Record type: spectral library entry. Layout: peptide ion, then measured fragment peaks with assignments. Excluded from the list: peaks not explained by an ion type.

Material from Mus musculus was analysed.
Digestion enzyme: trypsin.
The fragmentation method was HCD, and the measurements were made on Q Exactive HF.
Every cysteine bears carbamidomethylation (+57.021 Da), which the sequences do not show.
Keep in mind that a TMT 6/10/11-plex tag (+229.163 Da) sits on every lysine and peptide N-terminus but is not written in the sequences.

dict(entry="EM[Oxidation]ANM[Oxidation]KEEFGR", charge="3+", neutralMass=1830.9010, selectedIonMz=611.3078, x=np.array([102.055,112.087,120.081,157.109,158.093,175.119,215.114,230.170,232.141,331.218,359.213,362.182,379.209,442.250,497.780,506.249,508.252,513.287,589.975,627.330,637.294]), relInt=np.array([0.09,0.34,0.22,0.06,0.26,0.61,0.15,1.00,0.08,0.69,0.43,0.13,0.53,0.13,0.18,0.07,0.26,0.11,0.41,0.15,0.12]), ann=["immonium E","immonium R-17","immonium F","y_1-18","y_1-17","y_1","y_2-17","intact tag","y_2","a_1","b_1","y_3-17","y_3","b_2-64","y_6^2","b_2","y_4","b_3-64","parent-64^3","b_4-64","y_5"])
Est. probability: 0.99